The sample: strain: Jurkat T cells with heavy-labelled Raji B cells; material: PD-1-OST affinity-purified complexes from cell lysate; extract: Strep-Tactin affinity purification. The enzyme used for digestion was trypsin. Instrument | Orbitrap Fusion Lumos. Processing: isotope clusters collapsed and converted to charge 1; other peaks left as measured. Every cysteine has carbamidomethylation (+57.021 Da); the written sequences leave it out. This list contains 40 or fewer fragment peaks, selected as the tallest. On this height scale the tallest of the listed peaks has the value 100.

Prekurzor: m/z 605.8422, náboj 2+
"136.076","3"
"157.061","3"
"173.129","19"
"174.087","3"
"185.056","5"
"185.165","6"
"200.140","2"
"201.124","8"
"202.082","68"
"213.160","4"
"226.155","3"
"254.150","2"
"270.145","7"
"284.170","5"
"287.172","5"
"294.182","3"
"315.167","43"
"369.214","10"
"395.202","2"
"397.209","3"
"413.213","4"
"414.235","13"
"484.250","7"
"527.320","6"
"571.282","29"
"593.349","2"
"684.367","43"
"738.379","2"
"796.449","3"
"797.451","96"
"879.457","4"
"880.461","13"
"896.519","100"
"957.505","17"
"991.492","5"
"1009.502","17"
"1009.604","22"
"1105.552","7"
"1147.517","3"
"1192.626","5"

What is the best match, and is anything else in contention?
SNIVLLSAEEK[+8.0142] [confident]

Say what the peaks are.
y8 = 896.52, y7 = 797.45, b2 = 202.08, b3 = 315.17, y6 = 684.37, y5 = 571.28, y9 = 1009.60, internal LS-CO = 173.13, b4 = 414.24, internal LS = 201.12, y4 = 484.25, b5 = 527.32, internal IV-CO = 185.17, b2-NH3 = 185.06, a3 = 287.17, y2 = 284.17, internal IV = 213.16, y3 = 413.21, b4-NH3 = 397.21, a2 = 174.09, y3-H2O = 395.20

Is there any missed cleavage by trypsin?
None present.

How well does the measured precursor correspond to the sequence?
With a calculated m/z of 605.8421, the error comes to +0.2 ppm.